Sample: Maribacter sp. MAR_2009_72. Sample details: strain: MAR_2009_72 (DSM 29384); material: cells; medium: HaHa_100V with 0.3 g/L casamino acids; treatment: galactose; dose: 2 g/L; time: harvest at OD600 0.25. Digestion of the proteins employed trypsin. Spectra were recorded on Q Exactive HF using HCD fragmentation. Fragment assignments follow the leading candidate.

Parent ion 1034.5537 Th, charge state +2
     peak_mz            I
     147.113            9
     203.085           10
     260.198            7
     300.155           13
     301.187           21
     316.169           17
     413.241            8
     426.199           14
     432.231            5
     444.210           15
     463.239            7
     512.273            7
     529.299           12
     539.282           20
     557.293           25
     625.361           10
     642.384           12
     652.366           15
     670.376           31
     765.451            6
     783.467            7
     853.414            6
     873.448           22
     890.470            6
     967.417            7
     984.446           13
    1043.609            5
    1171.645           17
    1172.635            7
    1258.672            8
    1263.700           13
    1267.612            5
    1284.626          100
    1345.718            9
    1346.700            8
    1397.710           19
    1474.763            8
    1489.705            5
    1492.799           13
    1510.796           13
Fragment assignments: 147.113 = y1+ +K, 260.198 = y2+ +L, 1043.609 = y9+, 1263.700 = y11+ +GY, 1492.799 = y13+ +TQ, 203.085 = b2+ +AM, 316.169 = b3+ +L, 463.239 = b4+ +F
Match: AMLFLTQGYKQDAVEILK
Confidence: 0.90
Modifications: none
Formula: C95H154N22O27S
Mass error: -7.1 ppm
Protein match: GTP cyclohydrolase 1 (folE, A0A1H4RNJ9)
Protein positions: 48-65
Precursor neutral mass: 2067.093 Da
Order not shown by the fragments: A1-M2, T6-Q7, G8-Y9, K10-I16
Apparently also in the isolation window: SGIGEIIIPANEPGSSIMPGK, 2+, precursor 1034.05. Ions: 301.187 = y3+, 432.231 = y4+, 444.210 = b5+, 557.293 = b6+, 670.376 = b7+, 783.467 = b8+, 873.448 = y9+, 1284.626 = y13+, 1397.710 = y14+, 1510.796 = y15+